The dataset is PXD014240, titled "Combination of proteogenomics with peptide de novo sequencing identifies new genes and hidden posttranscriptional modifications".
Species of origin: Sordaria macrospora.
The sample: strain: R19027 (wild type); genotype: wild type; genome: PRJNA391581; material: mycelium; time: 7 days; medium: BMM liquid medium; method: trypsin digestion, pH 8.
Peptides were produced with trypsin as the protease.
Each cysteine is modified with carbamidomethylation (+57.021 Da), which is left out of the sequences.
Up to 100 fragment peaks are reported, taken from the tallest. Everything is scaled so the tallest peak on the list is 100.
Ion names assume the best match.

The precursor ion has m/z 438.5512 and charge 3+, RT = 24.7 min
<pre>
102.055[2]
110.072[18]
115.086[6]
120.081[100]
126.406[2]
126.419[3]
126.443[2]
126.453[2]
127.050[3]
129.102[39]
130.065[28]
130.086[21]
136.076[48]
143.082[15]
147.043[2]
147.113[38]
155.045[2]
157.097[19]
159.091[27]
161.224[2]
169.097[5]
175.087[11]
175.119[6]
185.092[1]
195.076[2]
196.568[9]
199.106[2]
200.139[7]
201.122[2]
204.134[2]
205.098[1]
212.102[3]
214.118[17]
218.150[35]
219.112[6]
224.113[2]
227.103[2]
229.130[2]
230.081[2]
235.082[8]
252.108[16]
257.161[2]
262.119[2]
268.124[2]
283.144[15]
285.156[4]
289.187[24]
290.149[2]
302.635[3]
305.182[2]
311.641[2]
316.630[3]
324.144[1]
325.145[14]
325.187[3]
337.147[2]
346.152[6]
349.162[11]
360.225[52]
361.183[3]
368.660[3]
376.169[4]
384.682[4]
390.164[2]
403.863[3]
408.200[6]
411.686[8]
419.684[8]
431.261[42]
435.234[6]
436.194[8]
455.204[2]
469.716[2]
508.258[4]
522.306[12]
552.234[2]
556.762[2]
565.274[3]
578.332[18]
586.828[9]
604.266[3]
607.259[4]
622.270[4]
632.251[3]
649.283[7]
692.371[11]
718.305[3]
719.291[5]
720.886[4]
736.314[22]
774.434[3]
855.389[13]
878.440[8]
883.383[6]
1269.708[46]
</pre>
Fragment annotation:
y1	147.113
y2	218.150
y3	289.187
y4	360.225
y5	431.261
y6	578.332
y7	692.371
y8	878.440
y9²⁺	508.258
y10²⁺	565.274
b2	185.092
b4	436.194
b5	622.270
b5²⁺	311.641
b6	736.314
b6²⁺	368.660
b7	883.383
y1-H2O	129.102
y1-NH3	130.086
y2-H2O	200.139
y2-NH3	201.122
y10-NH3²⁺	556.762
b5-H2O	604.266
b5-H2O²⁺	302.635
b6-H2O	718.305
b6-NH3	719.291
a2	157.097
a4	408.200
a7	855.389
int(AA-CO)	115.086
int(AA)	143.082
int(PN)	212.102
int(AAA)	214.118
int(FA)	219.112
int(NH-CO)	224.113
int(NH)	252.108
int(NF)	262.119
int(AAAA)	285.156
int(FAA)	290.149
int(HW)	324.144
int(PNH)	349.162
int(FAAA)	361.183
int(NHWN)	552.234
int(PNHWN)	649.283
imm. H	110.072
imm. F	120.081
imm. W	159.091
Assignment: SPNHWNFAAAAK [secure]
PTMs: none
Formula: C60H84N18O16
Mass error: +0.4 ppm
Share of listed intensity explained: 67%
Bond coverage: 10 of 11
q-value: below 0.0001
Cleavage: one end was not made by the enzyme